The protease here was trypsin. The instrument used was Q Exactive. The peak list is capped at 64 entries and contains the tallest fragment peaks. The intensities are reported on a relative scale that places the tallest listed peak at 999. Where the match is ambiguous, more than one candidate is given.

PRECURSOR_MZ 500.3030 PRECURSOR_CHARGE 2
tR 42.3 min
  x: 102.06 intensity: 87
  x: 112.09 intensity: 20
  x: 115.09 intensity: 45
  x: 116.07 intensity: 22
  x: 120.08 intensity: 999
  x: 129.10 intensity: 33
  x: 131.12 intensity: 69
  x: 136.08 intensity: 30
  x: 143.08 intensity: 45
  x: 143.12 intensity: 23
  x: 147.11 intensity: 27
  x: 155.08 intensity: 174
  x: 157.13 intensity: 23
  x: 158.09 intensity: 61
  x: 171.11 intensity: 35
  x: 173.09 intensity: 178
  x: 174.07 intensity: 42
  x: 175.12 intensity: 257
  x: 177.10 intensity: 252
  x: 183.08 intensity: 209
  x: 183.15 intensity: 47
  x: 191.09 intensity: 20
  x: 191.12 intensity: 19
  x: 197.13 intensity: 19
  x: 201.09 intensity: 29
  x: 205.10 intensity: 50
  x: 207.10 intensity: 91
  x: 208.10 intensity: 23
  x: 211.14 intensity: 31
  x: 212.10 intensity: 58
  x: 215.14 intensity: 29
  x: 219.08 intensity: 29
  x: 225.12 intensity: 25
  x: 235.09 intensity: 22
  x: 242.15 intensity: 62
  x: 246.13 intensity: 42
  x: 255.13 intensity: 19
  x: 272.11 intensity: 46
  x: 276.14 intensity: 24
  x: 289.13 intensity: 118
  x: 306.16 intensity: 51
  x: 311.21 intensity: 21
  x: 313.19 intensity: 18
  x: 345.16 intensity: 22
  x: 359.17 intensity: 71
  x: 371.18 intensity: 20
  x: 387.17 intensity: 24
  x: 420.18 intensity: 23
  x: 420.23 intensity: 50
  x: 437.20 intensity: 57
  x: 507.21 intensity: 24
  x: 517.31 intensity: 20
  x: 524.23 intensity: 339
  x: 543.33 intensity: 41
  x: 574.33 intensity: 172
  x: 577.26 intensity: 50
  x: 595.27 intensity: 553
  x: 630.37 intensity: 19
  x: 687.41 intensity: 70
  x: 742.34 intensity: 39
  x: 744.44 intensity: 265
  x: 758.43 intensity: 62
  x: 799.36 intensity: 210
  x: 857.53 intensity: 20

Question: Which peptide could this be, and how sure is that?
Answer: {"AAIGLGSALAR": 0.99}

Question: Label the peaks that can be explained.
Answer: y1 175.12, y5 517.31, y6 574.33, y8 744.44, y9 857.53, b2 143.08, b4 313.19, y1-NH3 158.09, a2 115.09, imm. R-NH3 112.09
Apparently also in the isolation window: EAGFASMMR (2+), giving b2 201.09, y2 306.16, y3 437.20, y4 524.23, y5 595.27, y6 742.34, y7 799.36